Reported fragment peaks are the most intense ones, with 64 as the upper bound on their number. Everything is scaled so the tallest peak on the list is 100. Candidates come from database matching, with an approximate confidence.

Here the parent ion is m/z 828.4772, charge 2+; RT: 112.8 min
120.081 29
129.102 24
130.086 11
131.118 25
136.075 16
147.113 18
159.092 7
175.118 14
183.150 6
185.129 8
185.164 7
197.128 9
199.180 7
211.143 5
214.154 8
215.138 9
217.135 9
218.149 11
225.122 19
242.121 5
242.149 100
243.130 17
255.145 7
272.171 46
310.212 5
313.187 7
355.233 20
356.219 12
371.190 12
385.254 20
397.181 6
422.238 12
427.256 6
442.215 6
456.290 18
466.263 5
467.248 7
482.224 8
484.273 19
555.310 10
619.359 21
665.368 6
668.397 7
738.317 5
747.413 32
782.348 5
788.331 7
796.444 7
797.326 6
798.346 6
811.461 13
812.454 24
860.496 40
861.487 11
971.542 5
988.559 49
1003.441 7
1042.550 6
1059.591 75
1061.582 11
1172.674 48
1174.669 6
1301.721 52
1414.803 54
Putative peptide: LQIELAQLQYALPR (99%)
PTMs: none; Calculated mass: 1654.9406 Da; Error: -0.5 ppm; Bonds covered: 12 of 13; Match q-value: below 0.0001; Observed mass: 1654.940 Da
Peaks accounted for:
b2: 242.149
y9: 1059.591
y12: 1414.803
y11: 1301.721
y8: 988.559
y10: 1172.674
y2: 272.171
y7: 860.496
y6: 747.413
y5: 619.359
y3: 385.254
b3: 355.233
b2-NH3: 225.122
b4: 484.273
y4: 456.290
imm(Y): 136.075
y1: 175.118
internal-IEL: 356.219
internal-QIE: 371.190
y7-NH3(2+): 422.238
internal-LA: 185.129
a2: 214.154
b4-NH3: 467.248
internal-LAQ: 313.187
y2-NH3: 255.145
b6: 668.397
internal-LP-CO: 183.150
internal-IELA: 427.256
internal-LP: 211.143
b4-H2O: 466.263

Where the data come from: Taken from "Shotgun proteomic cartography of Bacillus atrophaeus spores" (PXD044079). Sample source (organism): Bacillus atrophaeus ATCC 9372. Experimental condition: strain: ATCC 9372; material: spores; extract: SDS-PAGE single band, trypsin digest. Enzyme used for proteolysis: trypsin. Data were collected on Q Exactive HF.